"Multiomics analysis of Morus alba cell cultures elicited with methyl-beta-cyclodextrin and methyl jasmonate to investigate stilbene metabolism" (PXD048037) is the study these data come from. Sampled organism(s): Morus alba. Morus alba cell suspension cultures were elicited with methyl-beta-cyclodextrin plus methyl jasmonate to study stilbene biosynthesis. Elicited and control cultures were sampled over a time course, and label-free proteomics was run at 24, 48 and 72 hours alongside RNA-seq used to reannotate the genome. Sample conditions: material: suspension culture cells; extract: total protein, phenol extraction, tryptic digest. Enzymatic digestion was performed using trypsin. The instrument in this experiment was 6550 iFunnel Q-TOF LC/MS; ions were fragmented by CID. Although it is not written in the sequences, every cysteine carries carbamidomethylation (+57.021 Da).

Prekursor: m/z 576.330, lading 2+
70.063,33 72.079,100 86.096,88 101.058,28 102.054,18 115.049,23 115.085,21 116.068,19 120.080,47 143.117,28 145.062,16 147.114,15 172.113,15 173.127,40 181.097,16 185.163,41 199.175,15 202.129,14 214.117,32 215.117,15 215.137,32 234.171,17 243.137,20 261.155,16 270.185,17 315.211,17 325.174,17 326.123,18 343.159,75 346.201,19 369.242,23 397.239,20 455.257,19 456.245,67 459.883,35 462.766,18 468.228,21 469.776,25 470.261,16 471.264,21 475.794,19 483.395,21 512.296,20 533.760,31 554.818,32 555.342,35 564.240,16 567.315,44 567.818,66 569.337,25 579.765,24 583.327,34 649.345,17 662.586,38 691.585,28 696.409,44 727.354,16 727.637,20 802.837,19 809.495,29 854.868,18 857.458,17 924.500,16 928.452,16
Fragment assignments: immonium V = 72.08, immonium L/I = 86.10, b(3) = 343.16, b(4) = 456.25, prec-NH3++ = 567.82, prec-H2O++ = 567.32, y(6) = 696.41, y(5) = 583.33, b(2) = 214.12, y(7) = 809.50, b(5) = 569.34, y(8)++ = 469.78, b(1) = 115.05, y(4) = 512.30, immonium E = 102.05
Likeliest peptide: [Carbamyl]-AVELIASHLR, probability 80%
Measured neutral mass: 1150.645 Da